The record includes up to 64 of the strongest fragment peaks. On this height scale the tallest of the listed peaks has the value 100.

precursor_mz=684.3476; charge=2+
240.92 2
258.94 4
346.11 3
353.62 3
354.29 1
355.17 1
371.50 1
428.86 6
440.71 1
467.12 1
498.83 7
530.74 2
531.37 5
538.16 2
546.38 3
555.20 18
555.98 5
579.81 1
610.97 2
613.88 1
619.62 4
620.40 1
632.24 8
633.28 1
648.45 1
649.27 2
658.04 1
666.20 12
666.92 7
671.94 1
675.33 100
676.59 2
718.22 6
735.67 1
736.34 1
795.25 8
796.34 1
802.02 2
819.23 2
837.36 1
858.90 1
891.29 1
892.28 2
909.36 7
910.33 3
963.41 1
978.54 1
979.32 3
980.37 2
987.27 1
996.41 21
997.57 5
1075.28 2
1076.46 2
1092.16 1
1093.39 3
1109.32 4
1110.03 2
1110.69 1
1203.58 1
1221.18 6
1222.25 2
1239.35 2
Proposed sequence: EEISNYTGKAQK (99%)
PTMs: none
Molecular formula: C58H94N16O22
Monoisotopic mass: 1366.6729 Da
Share of listed intensity explained: 70%
Bonds covered: 9 of 11
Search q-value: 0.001
Order not shown by the fragments: G8-K9, Q11-K12
What each peak is:
258.94	b2
346.11	y3
498.83	y9^2
531.37	y5
546.38	y10-H2O^2
555.20	b5-H2O or y10^2
619.62	y11^2
632.24	y6
633.28	y6 M+1
675.33	precursor-H2O^2
718.22	b6-H2O
795.25	y7
796.34	y7 M+1
909.36	y8
910.33	y8 M+1
979.32	y9-NH3
980.37	y9-NH3 M+1
996.41	y9
997.57	y9 M+1
1075.28	b10-H2O
1093.39	b10

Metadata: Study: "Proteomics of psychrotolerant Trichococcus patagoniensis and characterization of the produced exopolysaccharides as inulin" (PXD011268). Taxonomy: Trichococcus patagoniensis. Experimental condition: strain: DSM 18806T; material: cells; treatment: growth at 0 °C; extract: French press lysate, in-gel tryptic digest; fraction: gel slice a. Protease: trypsin. Spectra from LTQ Orbitrap, fragmentation method CID. The fragment scans are low resolution (about ±0.5 m/z).